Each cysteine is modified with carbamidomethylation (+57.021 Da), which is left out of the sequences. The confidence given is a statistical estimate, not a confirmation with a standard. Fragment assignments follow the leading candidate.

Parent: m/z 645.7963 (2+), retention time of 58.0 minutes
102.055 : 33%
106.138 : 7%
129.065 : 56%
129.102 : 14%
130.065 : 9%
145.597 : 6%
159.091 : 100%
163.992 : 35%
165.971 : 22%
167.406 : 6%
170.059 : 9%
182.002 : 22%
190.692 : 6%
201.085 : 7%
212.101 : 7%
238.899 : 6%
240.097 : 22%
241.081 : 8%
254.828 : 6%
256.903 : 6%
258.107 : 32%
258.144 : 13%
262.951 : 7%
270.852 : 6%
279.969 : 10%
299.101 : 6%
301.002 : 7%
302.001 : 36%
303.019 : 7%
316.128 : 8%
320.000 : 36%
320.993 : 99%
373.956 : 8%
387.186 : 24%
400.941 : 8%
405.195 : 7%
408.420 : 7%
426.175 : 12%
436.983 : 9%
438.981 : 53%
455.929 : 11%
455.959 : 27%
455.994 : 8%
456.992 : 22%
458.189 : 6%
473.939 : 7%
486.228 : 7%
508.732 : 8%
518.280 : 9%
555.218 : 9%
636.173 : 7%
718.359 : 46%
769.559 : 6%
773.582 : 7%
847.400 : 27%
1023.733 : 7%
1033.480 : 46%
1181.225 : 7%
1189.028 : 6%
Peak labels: y3 = 405.195 | y4 = 518.280 | y6 = 718.359 | y7 = 847.400 | y8 = 1033.480 | b2 = 258.107 | y1-H2O = 129.102 | y2-H2O = 258.144 | y3-H2O = 387.186 | y8-NH3²⁺ = 508.732 | b2-H2O = 240.097 | b2-NH3 = 241.081 | b3-H2O = 426.175 | b4-H2O = 555.218 | a1 = 102.055 | W immonium = 159.091
Peptide: EQWEAELEEK [secure, 99%]
Mods: none
Formula: C56H83N13O22
Monoisotopic mass: 1289.5776 Da
Precursor mass error: +0.4 ppm
Matched intensity: 39%
Cleavages seen: 5 of 9
Measured neutral mass: 1289.578 Da
Residues the ladder does not order: E1-Q2, A5-E6, E8-K10

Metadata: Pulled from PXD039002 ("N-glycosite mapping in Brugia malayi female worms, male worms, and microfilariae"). Biological source: Brugia malayi. Experimental condition: material: whole worms; time: adult female; treatment: PNGase F deglycosylation in 18O water; extract: total tryptic peptides (no enrichment). Digestion: trypsin. Setup: Q Exactive, HCD.